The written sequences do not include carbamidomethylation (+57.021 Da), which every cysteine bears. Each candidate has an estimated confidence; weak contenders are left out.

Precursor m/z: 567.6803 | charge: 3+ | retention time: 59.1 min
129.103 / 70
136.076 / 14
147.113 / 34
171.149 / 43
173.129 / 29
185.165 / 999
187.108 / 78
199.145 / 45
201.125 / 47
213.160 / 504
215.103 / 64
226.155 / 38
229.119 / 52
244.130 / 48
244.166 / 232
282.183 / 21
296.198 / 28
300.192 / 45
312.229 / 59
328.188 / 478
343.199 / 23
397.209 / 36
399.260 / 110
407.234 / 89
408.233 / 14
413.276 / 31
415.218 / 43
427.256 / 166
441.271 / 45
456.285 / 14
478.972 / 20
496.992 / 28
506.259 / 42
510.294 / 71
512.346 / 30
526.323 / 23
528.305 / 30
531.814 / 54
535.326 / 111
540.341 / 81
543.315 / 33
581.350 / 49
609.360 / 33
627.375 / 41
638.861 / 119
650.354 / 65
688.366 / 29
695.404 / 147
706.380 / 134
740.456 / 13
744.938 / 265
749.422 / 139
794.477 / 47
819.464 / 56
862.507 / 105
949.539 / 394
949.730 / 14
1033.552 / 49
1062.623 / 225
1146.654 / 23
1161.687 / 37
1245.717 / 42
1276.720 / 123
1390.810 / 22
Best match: LVVLDVISLVDKYPK
Probability correct: 0.99
Explained intensity: 86%
Bonds covered: 14 of 14
Protein match: Ketohexokinase (KHK, P50053)
Location: 11-25
Peak assignments:
129.103 / 70 (y1-H2O)
136.076 / 14 (immonium Y)
147.113 / 34 (y1)
171.149 / 43 (int. VV-CO)
173.129 / 29 (int. IS-CO)
185.165 / 999 (a2)
187.108 / 78 (int. DV-CO)
199.145 / 45 (int. VV)
201.125 / 47 (int. IS)
213.160 / 504 (b2)
215.103 / 64 (int. DV)
226.155 / 38 (y2-H2O)
229.119 / 52 (int. LD)
244.130 / 48 (int. DK)
244.166 / 232 (y2)
282.183 / 21 (int. VIS-H2O)
296.198 / 28 (none)
300.192 / 45 (int. VIS)
312.229 / 59 (b3)
328.188 / 478 (int. VLD)
343.199 / 23 (int. VDK)
397.209 / 36 (none)
399.260 / 110 (none)
407.234 / 89 (y3)
408.233 / 14 (none)
413.276 / 31 (int. VISL)
415.218 / 43 (int. DVIS)
427.256 / 166 (int. VVLD)
441.271 / 45 (int. LDVI)
456.285 / 14 (int. LVDK)
478.972 / 20 (none)
496.992 / 28 (none)
506.259 / 42 (int. VDKY)
510.294 / 71 (none)
512.346 / 30 (a5)
526.323 / 23 (none)
528.305 / 30 (none)
531.814 / 54 (y9++)
535.326 / 111 (y4)
540.341 / 81 (b5)
543.315 / 33 (none)
581.350 / 49 (y10++)
609.360 / 33 (none)
627.375 / 41 (none)
638.861 / 119 (y11++)
650.354 / 65 (y5)
688.366 / 29 (none)
695.404 / 147 (y12++)
706.380 / 134 (none)
740.456 / 13 (none)
744.938 / 265 (y13++)
749.422 / 139 (y6)
794.477 / 47 (y14++)
819.464 / 56 (none)
862.507 / 105 (y7)
949.539 / 394 (y8)
949.730 / 14 (none)
1033.552 / 49 (none)
1062.623 / 225 (y9)
1146.654 / 23 (none)
1161.687 / 37 (y10)
1245.717 / 42 (none)
1276.720 / 123 (y11)
1390.810 / 22 (none)

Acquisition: Sample from Homo sapiens. The peptide ions were fragmented by HCD.